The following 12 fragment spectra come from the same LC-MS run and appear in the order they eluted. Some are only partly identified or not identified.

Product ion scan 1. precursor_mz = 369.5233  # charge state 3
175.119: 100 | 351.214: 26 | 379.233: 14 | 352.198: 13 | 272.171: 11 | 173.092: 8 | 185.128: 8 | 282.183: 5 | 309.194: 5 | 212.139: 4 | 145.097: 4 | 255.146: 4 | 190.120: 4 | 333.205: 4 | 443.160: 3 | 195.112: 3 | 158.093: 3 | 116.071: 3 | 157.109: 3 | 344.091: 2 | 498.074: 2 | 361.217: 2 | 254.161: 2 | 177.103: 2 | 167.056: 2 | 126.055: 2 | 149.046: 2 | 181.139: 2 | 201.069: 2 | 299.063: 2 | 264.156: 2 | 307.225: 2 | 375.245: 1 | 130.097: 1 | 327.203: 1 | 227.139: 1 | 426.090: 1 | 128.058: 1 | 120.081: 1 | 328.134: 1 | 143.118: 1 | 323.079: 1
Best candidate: unassigned

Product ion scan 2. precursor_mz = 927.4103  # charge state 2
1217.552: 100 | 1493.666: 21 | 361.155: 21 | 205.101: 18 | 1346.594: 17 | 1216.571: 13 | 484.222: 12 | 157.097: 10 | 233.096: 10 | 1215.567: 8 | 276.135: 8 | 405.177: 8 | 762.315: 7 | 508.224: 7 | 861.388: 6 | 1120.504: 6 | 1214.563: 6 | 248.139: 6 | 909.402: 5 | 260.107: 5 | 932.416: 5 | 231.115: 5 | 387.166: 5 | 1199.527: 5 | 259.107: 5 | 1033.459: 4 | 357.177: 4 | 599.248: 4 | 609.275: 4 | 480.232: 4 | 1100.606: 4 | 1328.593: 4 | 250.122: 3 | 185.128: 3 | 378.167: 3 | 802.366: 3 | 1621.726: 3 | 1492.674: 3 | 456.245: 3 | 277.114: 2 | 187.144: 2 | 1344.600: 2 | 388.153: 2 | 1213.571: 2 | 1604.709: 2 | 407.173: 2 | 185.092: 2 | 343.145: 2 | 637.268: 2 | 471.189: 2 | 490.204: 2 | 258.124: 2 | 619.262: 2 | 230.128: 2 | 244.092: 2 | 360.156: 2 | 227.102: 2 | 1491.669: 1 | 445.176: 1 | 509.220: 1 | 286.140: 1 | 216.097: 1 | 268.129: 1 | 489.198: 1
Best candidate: TMQFEPSTAVYDAC[+125.0477]R[+10.0083], 90%
Ion assignments:
mz,ion
157.097,int. PS-CO
185.092,int. PS
185.128,y_1
205.101,a_2
227.102,int. EP
233.096,b_2
248.139,int. QF-CO
260.107,int. MQ
268.129,int. PST-H2O
276.135,int. QF
286.140,int. PST
343.145,b_3-H2O
357.177,int. PSTA
361.155,b_3
378.167,int. VYD
387.166,int. QFE-H2O
405.177,int. QFE
407.173,int. MQF
456.245,int. PSTAV
480.232,a_4
484.222,y_3
508.224,b_4
599.248,y_4
609.275,y_10++
619.262,b_5-H2O
637.268,b_5
762.315,y_5
802.366,y_13-H2O++
861.388,y_6
932.416,y_7
1033.459,y_8
1120.504,y_9
1217.552,y_10
1328.593,y_11-H2O
1346.594,y_11
1493.666,y_12
1604.709,y_13-NH3
1621.726,y_13

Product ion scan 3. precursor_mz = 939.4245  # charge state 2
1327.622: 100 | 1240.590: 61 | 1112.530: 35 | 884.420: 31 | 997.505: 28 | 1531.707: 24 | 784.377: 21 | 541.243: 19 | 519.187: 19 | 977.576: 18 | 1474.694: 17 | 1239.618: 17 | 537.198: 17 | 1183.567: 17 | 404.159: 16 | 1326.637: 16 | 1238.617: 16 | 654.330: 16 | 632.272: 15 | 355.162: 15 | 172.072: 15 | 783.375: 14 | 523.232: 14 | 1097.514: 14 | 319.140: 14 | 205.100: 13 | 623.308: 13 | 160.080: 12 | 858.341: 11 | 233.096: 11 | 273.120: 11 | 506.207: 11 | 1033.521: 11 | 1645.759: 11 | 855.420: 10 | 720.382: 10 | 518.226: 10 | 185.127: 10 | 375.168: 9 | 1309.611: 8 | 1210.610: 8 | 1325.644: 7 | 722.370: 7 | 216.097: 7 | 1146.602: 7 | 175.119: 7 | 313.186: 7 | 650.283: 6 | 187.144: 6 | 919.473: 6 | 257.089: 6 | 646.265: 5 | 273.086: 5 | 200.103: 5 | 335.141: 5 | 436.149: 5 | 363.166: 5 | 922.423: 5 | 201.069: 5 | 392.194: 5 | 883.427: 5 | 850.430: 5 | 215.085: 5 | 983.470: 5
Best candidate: MTNGFSGADLTEIC[+125.0477]QR[+10.0083], 90%
Ion assignments:
mz,ion
172.072,int. NG
185.127,y_1
205.100,a_2
215.085,b_2-H2O
216.097,int. TN
233.096,b_2
273.120,int. TNG
313.186,y_2
319.140,a_3
363.166,int. FSGA
404.159,b_4
523.232,y_3-H2O
541.243,y_3
654.330,y_4
783.375,y_5
884.420,y_6
997.505,y_7
1112.530,y_8
1183.567,y_9
1240.590,y_10
1309.611,y_11-H2O
1327.622,y_11
1474.694,y_12
1531.707,y_13
1645.759,y_14

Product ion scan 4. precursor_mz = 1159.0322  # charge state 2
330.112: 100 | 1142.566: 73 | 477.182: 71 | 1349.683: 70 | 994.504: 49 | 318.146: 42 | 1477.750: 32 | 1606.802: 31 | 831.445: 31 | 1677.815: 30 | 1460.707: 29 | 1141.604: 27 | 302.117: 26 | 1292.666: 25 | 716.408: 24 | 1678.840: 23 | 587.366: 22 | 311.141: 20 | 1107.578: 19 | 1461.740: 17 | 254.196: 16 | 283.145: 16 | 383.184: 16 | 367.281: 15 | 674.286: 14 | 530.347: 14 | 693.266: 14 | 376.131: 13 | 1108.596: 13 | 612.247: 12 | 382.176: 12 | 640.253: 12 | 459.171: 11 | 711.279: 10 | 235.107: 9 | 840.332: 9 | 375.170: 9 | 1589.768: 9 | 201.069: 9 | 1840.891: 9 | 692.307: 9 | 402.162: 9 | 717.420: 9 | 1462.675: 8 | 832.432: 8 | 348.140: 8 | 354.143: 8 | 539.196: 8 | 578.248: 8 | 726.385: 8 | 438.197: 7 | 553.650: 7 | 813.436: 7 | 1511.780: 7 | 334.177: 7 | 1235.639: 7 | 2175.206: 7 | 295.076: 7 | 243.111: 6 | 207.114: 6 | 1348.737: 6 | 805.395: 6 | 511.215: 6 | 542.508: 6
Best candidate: TC[+125.0477]FYAEQGGQIYDEGYLVK[+8.0142], 90%
Ion assignments:
mz,ion
207.114,int. YA-CO
235.107,int. YA
243.111,int. QGG
254.196,y_2
283.145,int. FY-CO
302.117,a_2
311.141,int. FY
330.112,b_2
334.177,int. GYL
348.140,int. C[+125.0477]F-CO
367.281,y_3
376.131,int. C[+125.0477]F
382.176,int. FYA
459.171,b_3-H2O
477.182,b_3
530.347,y_4
539.196,int. C[+125.0477]FY
587.366,y_5
612.247,a_4
640.253,b_4
693.266,b_5-H2O
711.279,b_5
716.408,y_6
813.436,y_7-H2O
831.445,y_7
840.332,b_6
994.504,y_8
1107.578,y_9
1235.639,y_10
1292.666,y_11
1349.683,y_12
1460.707,y_13-NH3
1477.750,y_13
1589.768,y_14-NH3
1606.802,y_14
1677.815,y_15
1840.891,y_16

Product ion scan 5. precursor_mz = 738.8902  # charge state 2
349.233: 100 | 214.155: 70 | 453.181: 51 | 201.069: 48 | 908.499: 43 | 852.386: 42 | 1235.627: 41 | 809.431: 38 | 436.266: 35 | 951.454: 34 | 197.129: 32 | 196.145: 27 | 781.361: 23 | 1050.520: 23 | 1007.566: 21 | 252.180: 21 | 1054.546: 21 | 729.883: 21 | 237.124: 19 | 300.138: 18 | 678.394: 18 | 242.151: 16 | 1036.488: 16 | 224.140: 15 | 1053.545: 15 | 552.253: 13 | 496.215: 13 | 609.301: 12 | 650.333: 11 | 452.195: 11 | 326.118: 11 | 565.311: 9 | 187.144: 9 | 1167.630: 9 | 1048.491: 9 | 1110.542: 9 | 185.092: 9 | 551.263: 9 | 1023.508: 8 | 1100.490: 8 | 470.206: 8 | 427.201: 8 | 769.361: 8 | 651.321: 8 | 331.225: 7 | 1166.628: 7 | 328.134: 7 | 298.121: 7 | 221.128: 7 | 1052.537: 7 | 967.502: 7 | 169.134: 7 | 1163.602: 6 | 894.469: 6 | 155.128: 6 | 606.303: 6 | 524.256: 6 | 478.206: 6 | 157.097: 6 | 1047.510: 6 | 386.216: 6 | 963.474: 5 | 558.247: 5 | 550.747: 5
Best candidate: QIC[+125.0477]VVMLESPPK[+8.0142], 90%
Ion assignments:
mz,ion
155.128,y_1
157.097,int. SP-CO
185.092,int. SP
214.155,a_2
224.140,b_2-H2O
242.151,b_2
252.180,y_2
300.138,int. C[+125.0477]V-CO
328.134,int. C[+125.0477]V
331.225,y_3-H2O
349.233,y_3
427.201,int. C[+125.0477]VV
436.266,y_4
452.195,b_3-H2O
453.181,b_3-NH3
470.206,b_3
551.263,b_4-H2O
552.253,b_4-NH3
565.311,y_5
609.301,y_10-H2O++
650.333,b_5-H2O
651.321,b_5-NH3
678.394,y_6
729.883,precursor-H2O++
781.361,b_6-H2O
809.431,y_7
894.469,b_7-H2O
908.499,y_8
1007.566,y_9
1023.508,b_8-H2O
1110.542,b_9-H2O
1235.627,y_10

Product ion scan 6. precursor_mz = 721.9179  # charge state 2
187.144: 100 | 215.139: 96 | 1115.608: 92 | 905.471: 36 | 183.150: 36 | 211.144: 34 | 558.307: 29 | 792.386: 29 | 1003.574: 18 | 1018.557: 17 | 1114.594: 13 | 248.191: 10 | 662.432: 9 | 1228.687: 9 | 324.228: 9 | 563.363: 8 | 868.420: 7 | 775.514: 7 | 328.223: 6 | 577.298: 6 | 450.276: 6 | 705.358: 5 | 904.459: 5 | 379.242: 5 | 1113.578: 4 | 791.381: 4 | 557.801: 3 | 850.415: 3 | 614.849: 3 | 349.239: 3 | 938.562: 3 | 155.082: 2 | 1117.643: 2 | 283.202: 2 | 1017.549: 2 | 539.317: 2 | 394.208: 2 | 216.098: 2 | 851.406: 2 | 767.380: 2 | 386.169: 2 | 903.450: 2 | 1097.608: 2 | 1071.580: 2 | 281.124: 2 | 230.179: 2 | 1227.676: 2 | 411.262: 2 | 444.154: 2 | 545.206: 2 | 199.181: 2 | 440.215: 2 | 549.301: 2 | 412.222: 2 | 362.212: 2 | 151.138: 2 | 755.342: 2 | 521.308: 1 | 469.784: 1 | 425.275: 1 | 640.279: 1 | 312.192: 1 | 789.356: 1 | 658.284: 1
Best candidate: TIIPLISQC[+125.0477]TPK[+4.0251], 90%
Ion assignments:
mz,ion
151.138,y_1
183.150,int. IP-CO
187.144,a_2
211.144,int. IP
215.139,b_2
216.098,int. SQ
230.179,y_2-H2O
248.191,y_2
324.228,int. IIP
328.223,b_3
349.239,y_3
411.262,int. PLIS
425.275,b_4
444.154,int. SQC[+125.0477]
539.317,int. PLISQ
545.206,int. SQC[+125.0477]T
549.301,y_9-H2O++
558.307,y_9++
577.298,y_4
614.849,y_10++
705.358,y_5
767.380,int. PLISQC[+125.0477]
792.386,y_6
905.471,y_7
1018.557,y_8
1115.608,y_9
1228.687,y_10

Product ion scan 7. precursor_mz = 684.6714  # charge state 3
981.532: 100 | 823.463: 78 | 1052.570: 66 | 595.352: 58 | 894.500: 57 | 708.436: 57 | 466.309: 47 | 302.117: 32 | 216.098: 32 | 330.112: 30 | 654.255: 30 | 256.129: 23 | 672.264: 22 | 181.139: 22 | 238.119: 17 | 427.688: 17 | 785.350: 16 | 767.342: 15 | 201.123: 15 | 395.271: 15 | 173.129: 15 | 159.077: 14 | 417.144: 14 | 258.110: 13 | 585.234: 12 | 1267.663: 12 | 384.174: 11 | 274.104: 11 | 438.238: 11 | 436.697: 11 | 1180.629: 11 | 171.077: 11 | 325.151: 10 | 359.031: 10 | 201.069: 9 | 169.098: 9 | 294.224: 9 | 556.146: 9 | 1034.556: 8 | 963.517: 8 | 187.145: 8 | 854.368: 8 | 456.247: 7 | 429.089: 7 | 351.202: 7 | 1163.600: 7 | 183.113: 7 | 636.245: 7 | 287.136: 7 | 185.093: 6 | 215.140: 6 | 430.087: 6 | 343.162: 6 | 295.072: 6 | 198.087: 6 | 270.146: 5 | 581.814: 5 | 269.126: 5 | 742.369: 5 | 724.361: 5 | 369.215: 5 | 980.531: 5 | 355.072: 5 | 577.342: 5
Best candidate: TC[+125.0477]SPASLSQASADLEATLR[+6.0201], 90%
Ion assignments:
mz,ion
159.077,int. AS
169.098,int. PA
173.129,int. SL-CO
181.139,y_1
183.113,int. SL-H2O
185.093,int. SP
187.145,int. TL-CO
198.087,int. SQ-H2O
201.123,int. SL
215.140,int. TL
216.098,int. SQ
238.119,int. SPA-H2O
256.129,int. SPA
269.126,int. SQA-H2O
274.104,int. SAD
287.136,int. SQA
294.224,y_2
302.117,a_2
330.112,b_2
343.162,int. SPAS
369.215,int. PASL
395.271,y_3
417.144,b_3
456.247,int. PASLS
466.309,y_4
577.342,y_5-H2O
581.814,y_11-H2O++
585.234,b_5
595.352,y_5
654.255,b_6-H2O
672.264,b_6
708.436,y_6
767.342,b_7-H2O
785.350,b_7
823.463,y_7
854.368,b_8-H2O
894.500,y_8
963.517,y_9-H2O
981.532,y_9
1034.556,y_10-H2O
1052.570,y_10
1163.600,y_11-NH3
1180.629,y_11
1267.663,y_12

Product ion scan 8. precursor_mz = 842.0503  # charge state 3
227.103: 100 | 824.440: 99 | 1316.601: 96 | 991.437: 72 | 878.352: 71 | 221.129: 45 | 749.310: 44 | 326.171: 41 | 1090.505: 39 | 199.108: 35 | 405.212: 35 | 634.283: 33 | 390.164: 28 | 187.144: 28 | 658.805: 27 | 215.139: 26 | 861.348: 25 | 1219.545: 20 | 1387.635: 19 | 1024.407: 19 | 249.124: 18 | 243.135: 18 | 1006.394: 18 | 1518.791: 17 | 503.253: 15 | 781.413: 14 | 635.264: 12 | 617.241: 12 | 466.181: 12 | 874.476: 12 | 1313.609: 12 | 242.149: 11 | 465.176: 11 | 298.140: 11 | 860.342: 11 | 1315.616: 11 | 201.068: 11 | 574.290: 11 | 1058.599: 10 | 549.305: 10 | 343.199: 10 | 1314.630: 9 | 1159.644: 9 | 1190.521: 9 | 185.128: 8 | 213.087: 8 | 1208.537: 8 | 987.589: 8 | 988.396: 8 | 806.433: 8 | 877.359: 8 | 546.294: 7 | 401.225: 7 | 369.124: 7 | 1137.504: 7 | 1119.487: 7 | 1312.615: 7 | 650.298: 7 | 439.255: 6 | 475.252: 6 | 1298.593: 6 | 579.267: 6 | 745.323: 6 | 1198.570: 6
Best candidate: TFC[+125.0477]GTPEYLAPEVLEDNDYGR[+10.0083], 90%
Ion assignments:
mz,ion
185.128,y_1
199.108,int. TP
215.139,int. LE-CO
221.129,a_2
227.103,int. PE
242.149,y_2
243.135,int. LE
249.124,b_2
298.140,int. APE
326.171,int. PEV
390.164,int. PEY
405.212,y_3
439.255,int. PEVL
503.253,int. PEYL
574.290,int. PEYLA
617.241,b_5-H2O
634.283,y_5
658.805,y_11++
749.310,y_6
860.342,y_7-H2O
861.348,b_7
878.352,y_7
991.437,y_8
1006.394,b_8-H2O
1024.407,b_8
1090.505,y_9
1119.487,b_9-H2O
1137.504,b_9
1190.521,b_10-H2O
1208.537,b_10
1219.545,y_10
1298.593,y_11-H2O
1316.601,y_11
1387.635,y_12

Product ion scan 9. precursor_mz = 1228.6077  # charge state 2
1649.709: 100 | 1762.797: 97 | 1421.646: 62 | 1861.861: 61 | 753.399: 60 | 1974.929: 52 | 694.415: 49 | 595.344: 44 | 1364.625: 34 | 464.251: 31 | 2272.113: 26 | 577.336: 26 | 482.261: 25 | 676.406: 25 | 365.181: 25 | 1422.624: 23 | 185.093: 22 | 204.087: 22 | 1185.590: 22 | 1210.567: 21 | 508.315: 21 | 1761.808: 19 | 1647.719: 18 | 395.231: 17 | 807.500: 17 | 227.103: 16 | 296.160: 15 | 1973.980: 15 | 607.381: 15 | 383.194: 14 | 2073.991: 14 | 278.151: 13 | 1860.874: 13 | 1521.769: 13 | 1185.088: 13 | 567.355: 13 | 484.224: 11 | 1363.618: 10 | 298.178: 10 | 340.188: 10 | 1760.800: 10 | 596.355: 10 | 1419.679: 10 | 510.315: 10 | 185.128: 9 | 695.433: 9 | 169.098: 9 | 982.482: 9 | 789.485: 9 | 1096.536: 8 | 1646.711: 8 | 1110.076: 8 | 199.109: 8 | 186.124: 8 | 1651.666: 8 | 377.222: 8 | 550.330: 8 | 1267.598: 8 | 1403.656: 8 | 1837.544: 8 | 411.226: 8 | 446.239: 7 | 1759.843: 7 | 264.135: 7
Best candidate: SPPTVLVIC[+125.0477]GPGNNGGDGLVC[+125.0477]AR[+10.0083], 90%
Ion assignments:
mz,ion
185.093,b_2
185.128,y_1
199.109,int. PT
264.135,b_3-H2O
278.151,int. PPT-H2O
296.160,int. PPT
298.178,int. PTV
365.181,b_4-H2O
383.194,b_4
395.231,int. PPTV
464.251,b_5-H2O
482.261,b_5
484.224,y_3
508.315,int. PPTVL
567.355,a_6
577.336,b_6-H2O
595.344,b_6
607.381,int. PPTVLV
676.406,b_7-H2O
694.415,b_7
753.399,y_6
789.485,b_8-H2O
807.500,b_8
982.482,y_9
1185.088,y_22++
1185.590,y_22++ 13C
1210.567,y_11
1364.625,y_13
1403.656,y_14-H2O
1421.646,y_14
1649.709,y_15
1762.797,y_16
1861.861,y_17
1974.929,y_18
2073.991,y_19
2272.113,b_22

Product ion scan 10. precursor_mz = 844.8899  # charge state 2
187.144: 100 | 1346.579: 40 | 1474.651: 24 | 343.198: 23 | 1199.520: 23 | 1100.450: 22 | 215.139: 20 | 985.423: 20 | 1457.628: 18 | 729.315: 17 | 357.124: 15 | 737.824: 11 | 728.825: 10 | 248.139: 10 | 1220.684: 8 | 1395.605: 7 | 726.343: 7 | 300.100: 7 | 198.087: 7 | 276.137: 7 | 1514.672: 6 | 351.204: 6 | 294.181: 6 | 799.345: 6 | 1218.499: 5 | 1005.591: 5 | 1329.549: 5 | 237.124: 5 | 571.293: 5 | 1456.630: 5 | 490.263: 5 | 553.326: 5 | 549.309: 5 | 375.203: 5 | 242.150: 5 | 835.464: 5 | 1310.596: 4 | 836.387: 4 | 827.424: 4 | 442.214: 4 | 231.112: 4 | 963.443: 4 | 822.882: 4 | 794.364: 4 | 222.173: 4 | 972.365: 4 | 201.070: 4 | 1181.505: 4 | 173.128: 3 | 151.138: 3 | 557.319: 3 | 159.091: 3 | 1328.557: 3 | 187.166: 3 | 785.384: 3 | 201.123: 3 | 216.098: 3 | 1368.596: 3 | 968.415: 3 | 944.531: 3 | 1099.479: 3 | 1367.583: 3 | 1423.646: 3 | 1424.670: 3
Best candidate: TIQFVDWC[Nethylmaleimide]PTGFK and a sodium ion in place of a proton (+21.982 Da), position not fixed by the fragments, 40%
Ion assignments:
mz,ion
159.091,imm(W)
187.144,a_2
215.139,b_2
242.150,int. IQ
248.139,int. QF-CO
276.137,int. QF
294.181,y_2
343.198,b_3
351.204,y_3
375.203,int. QFV
490.263,b_4
549.309,y_5
726.343,b_6
728.825,y_11-H2O++
729.315,y_11-NH3++
737.824,y_11++
794.364,y_12++
836.387,precursor-NH3++
963.443,y_7
1100.450,y_8
1181.505,y_9-H2O
1199.520,y_9
1328.557,y_10-H2O
1329.549,y_10-NH3
1346.579,y_10
1395.605,b_11
1456.630,y_11-H2O
1457.628,y_11-NH3
1474.651,y_11

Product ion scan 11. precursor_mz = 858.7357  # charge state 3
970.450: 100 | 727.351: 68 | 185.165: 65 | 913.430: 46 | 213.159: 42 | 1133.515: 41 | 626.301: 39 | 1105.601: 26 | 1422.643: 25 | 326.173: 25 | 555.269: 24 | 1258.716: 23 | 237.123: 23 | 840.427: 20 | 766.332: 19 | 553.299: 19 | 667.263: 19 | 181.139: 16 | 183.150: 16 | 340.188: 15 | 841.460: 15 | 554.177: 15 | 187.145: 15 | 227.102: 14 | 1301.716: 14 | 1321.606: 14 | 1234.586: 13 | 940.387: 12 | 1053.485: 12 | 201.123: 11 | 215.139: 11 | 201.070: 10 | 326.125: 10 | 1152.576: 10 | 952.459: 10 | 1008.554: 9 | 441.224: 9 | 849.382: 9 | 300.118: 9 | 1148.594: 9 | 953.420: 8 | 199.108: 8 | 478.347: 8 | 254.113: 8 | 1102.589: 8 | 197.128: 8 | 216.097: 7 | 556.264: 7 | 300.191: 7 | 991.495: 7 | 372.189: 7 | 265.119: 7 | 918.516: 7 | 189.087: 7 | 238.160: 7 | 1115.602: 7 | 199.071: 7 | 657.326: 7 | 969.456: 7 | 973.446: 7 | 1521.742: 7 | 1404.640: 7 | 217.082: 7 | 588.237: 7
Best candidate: LVSSPC[+125.0477]C[+125.0477]IVTSTYGWTANMER[+6.0201], 90%
Ion assignments:
mz,ion
181.139,y_1
185.165,a_2
189.087,int. TS
201.123,int. VT
213.159,b_2
237.123,int. TY-CO
265.119,int. TY
300.191,b_3
441.224,y_3
554.177,int. PC[+125.0477]C[+125.0477]
555.269,y_4
626.301,y_5
667.263,int. PC[+125.0477]C[+125.0477]I
727.351,y_6
766.332,int. PC[+125.0477]C[+125.0477]IV
913.430,y_7
940.387,b_7
953.420,y_8-NH3
970.450,y_8
1053.485,b_8
1133.515,y_9
1321.606,y_11
1404.640,y_12-H2O
1422.643,y_12

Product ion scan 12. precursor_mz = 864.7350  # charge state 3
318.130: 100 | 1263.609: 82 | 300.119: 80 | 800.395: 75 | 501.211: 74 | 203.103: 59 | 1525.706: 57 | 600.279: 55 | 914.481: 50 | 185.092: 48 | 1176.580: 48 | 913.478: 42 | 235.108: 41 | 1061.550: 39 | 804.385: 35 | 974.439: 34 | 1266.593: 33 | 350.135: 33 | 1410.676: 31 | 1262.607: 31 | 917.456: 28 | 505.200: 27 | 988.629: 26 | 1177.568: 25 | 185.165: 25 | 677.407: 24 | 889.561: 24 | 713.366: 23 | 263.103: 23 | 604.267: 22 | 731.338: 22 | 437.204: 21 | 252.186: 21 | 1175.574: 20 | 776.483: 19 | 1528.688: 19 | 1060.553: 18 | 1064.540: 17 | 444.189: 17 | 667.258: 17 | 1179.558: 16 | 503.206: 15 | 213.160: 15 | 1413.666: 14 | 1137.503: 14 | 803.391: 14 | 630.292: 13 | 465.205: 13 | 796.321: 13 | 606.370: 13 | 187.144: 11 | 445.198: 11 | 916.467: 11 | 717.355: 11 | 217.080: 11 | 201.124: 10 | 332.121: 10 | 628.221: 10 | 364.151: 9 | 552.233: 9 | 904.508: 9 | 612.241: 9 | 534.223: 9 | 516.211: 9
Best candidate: LVTSPC[+125.0477]C[+125.0477]IVTSTYGWTANMER[+10.0083], 80%
Ion assignments:
mz,ion
185.165,a_2
213.160,b_2
630.292,y_5
731.338,y_6
974.439,y_8
1137.503,y_9
1525.706,y_13

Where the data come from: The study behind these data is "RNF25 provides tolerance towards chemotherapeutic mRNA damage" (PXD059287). Source species: Homo sapiens. SILAC HAP1 lysates (RIPA, 500 mM NaCl, sonication) pooled 1:1:1, acetone precipitated, trypsin digested; diGly antibody or TiO2 enrichment, SCX fractionation, StageTips; nanoLC C18 55 cm, DDA top15 HCD on Orbitrap. Sample details: strain: HAP1; material: cells; dose: 5 µM; time: 4 hours; extract: diGly (ubiquitin remnant) peptide enrichment. The proteins were cleaved with trypsin. Instrument and fragmentation method: Q Exactive Plus, HCD.